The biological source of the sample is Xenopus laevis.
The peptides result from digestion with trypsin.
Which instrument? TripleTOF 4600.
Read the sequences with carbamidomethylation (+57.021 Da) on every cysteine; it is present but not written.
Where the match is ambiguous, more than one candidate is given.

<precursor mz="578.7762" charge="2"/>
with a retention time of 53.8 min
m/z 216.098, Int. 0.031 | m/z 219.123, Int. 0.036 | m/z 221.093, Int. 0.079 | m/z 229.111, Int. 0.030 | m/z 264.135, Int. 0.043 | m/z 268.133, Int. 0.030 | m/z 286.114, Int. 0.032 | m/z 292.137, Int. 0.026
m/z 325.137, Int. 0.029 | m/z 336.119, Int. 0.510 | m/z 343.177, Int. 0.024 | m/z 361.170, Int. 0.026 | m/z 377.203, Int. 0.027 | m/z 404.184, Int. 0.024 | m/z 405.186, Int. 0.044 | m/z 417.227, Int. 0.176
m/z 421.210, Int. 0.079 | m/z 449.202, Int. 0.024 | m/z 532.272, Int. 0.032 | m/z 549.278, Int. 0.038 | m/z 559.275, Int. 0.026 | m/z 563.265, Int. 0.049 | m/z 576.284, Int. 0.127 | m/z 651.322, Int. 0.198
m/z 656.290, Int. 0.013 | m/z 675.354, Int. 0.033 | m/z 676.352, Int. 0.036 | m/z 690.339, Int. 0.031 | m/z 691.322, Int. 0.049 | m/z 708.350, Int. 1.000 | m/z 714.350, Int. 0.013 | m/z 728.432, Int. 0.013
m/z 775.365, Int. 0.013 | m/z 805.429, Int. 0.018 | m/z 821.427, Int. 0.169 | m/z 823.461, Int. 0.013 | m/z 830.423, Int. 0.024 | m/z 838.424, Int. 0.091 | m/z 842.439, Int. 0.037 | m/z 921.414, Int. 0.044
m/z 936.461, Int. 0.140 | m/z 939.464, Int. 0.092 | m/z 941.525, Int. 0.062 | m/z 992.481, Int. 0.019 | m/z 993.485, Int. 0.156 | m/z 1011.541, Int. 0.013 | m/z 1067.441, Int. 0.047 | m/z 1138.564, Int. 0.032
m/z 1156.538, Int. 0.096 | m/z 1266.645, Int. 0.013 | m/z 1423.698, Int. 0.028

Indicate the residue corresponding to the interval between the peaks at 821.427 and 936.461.
The observed gap, 115.034, agrees with the residue mass of aspartate (D), 115.027.

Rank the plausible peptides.
YGDLGAYGNAR 0.99

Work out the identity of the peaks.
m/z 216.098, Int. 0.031 [unknown] | m/z 219.123, Int. 0.036 [unknown] | m/z 221.093, Int. 0.079 [b2] | m/z 229.111, Int. 0.030 [unknown] | m/z 264.135, Int. 0.043 [unknown] | m/z 268.133, Int. 0.030 [unknown] | m/z 286.114, Int. 0.032 [unknown] | m/z 292.137, Int. 0.026 [unknown]
m/z 325.137, Int. 0.029 [unknown] | m/z 336.119, Int. 0.510 [b3] | m/z 343.177, Int. 0.024 [y3-NH3] | m/z 361.170, Int. 0.026 [unknown] | m/z 377.203, Int. 0.027 [unknown] | m/z 404.184, Int. 0.024 [unknown] | m/z 405.186, Int. 0.044 [unknown] | m/z 417.227, Int. 0.176 [y4]
m/z 421.210, Int. 0.079 [a4] | m/z 449.202, Int. 0.024 [b4] | m/z 532.272, Int. 0.032 [unknown] | m/z 549.278, Int. 0.038 [unknown] | m/z 559.275, Int. 0.026 [unknown] | m/z 563.265, Int. 0.049 [y5-NH3] | m/z 576.284, Int. 0.127 [unknown] | m/z 651.322, Int. 0.198 [y6]
m/z 656.290, Int. 0.013 [unknown] | m/z 675.354, Int. 0.033 [unknown] | m/z 676.352, Int. 0.036 [unknown] | m/z 690.339, Int. 0.031 [unknown] | m/z 691.322, Int. 0.049 [y7-NH3] | m/z 708.350, Int. 1.000 [y7] | m/z 714.350, Int. 0.013 [unknown] | m/z 728.432, Int. 0.013 [unknown]
m/z 775.365, Int. 0.013 [unknown] | m/z 805.429, Int. 0.018 [unknown] | m/z 821.427, Int. 0.169 [y8] | m/z 823.461, Int. 0.013 [unknown] | m/z 830.423, Int. 0.024 [unknown] | m/z 838.424, Int. 0.091 [unknown] | m/z 842.439, Int. 0.037 [unknown] | m/z 921.414, Int. 0.044 [unknown]
m/z 936.461, Int. 0.140 [y9] | m/z 939.464, Int. 0.092 [unknown] | m/z 941.525, Int. 0.062 [unknown] | m/z 992.481, Int. 0.019 [unknown] | m/z 993.485, Int. 0.156 [y10] | m/z 1011.541, Int. 0.013 [unknown] | m/z 1067.441, Int. 0.047 [unknown] | m/z 1138.564, Int. 0.032 [unknown]
m/z 1156.538, Int. 0.096 [precursor] | m/z 1266.645, Int. 0.013 [unknown] | m/z 1423.698, Int. 0.028 [unknown]

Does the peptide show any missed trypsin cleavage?
Count: 0.